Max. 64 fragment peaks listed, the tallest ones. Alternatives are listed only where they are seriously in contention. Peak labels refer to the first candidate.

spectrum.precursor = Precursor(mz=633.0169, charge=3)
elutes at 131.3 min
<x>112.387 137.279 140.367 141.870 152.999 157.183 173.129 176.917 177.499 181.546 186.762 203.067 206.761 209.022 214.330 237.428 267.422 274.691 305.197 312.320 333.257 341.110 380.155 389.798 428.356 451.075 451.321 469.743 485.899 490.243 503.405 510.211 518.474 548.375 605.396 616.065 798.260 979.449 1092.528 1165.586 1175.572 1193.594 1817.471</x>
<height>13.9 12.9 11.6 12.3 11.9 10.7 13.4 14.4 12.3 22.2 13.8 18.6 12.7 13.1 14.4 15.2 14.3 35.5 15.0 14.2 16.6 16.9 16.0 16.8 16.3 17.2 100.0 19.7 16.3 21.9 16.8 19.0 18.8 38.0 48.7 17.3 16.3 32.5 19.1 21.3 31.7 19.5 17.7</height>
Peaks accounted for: 203.067 = b2+ | 274.691 = y2++ | 451.321 = y1+ | 490.243 = internal GRFE | 548.375 = y2+ | 605.396 = y3+ | 979.449 = b9+ | 1092.528 = b10+ | 1165.586 = a11+ | 1175.572 = b11-H2O+ | 1193.594 = b11+
Proposed peptide: DSSSLGRFEITVGPK[TMTpro]
Estimated probability: 99%
Modifications: a TMTpro tag on K15; Elemental formula: C77[13C]7H138N20[15N]2O27; Monoisotopic mass: 1896.0277 Da; Protein's organism: Mus musculus; Order not fixed by the main ion series: D1-S2, S3-E9

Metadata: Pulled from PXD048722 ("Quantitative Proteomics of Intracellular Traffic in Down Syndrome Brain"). The sample derives from Mus musculus. Recorded for this sample: strain: Ts65Dn x B6C3F1 offspring; material: cerebral cortex synaptic fraction; extract: Triton-insoluble synaptic fraction. Proteins were subjected to digestion with trypsin. The instrument was Orbitrap Fusion.